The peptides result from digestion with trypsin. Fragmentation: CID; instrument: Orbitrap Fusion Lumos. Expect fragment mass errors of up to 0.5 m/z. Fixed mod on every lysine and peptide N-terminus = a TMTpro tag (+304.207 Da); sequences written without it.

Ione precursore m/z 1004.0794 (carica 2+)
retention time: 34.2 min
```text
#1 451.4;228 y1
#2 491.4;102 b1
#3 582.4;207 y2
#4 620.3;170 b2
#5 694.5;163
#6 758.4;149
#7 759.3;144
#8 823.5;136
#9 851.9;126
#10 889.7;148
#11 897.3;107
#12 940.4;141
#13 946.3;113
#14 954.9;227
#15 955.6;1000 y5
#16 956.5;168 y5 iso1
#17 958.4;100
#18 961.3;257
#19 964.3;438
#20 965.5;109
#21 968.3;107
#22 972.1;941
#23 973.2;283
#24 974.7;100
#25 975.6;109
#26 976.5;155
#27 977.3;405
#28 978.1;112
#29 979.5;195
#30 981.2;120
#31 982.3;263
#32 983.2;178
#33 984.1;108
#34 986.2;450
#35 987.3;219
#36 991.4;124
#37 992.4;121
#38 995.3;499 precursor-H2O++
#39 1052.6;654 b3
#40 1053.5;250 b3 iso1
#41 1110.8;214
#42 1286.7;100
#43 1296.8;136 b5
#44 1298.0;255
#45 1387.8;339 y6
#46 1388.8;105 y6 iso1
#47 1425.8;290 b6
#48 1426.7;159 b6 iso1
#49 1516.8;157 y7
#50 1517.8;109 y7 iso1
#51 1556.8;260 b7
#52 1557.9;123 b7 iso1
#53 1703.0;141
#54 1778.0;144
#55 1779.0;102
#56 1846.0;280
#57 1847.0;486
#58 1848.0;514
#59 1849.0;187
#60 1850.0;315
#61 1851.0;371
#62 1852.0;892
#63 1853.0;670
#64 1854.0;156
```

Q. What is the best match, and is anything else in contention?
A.
- WEKPFEMK [98%]

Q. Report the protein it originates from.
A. Alpha-1-antiproteinase (SERPINA1, P34955, Bos taurus), residues 216 to 223.

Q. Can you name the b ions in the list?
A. b1, b2, b3, b5, b6 and b7.

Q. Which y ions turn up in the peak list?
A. y1, y2, y5, y6 and y7.

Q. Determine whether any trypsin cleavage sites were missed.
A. Zero missed sites.